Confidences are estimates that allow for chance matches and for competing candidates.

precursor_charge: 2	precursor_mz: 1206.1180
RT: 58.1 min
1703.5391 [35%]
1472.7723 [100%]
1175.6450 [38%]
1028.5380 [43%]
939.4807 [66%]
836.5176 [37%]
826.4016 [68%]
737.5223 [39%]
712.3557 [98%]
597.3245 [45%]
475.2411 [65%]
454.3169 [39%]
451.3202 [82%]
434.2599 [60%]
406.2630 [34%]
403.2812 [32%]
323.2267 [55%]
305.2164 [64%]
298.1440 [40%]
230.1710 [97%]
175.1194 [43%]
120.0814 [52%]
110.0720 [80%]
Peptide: [TMTpro]-EYDNLPEAFPITLEWGGR
Estimated confidence: good
Next best: none
Modified residues: a TMTpro tag on the N-terminus
Chemical formula: C105[13C]7H164N24[15N]2O33
Monoisotopic mass: 2410.2130 Da
Precursor error: +3.5 ppm
Backbone bonds with an ion: 9 of 17
Protein match: Deubiquitinating protein VCPIP1 (Vcpip1, Q8CDG3)
Protein positions: 583-600
Taxon: Mus musculus
Measured neutral mass: 2410.221 Da
Assignments:
m/z 1472.7723: y13
m/z 712.3557: b3
m/z 826.4016: b4
m/z 939.4807: b5
m/z 475.2411: y4
m/z 305.2164: whole tag
m/z 434.2599: b1
m/z 120.0814: F immonium
m/z 597.3245: b2
m/z 1028.5380: y9
m/z 175.1194: y1
m/z 298.1440: int(PEA)
m/z 1175.6450: y10
m/z 406.2630: a1

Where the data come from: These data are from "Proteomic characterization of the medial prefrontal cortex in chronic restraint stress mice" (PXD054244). Taxonomy: Mus musculus. Recorded for this sample: material: medial prefrontal cortex. Digestion protease: trypsin. The peptides were measured on Orbitrap Fusion Lumos.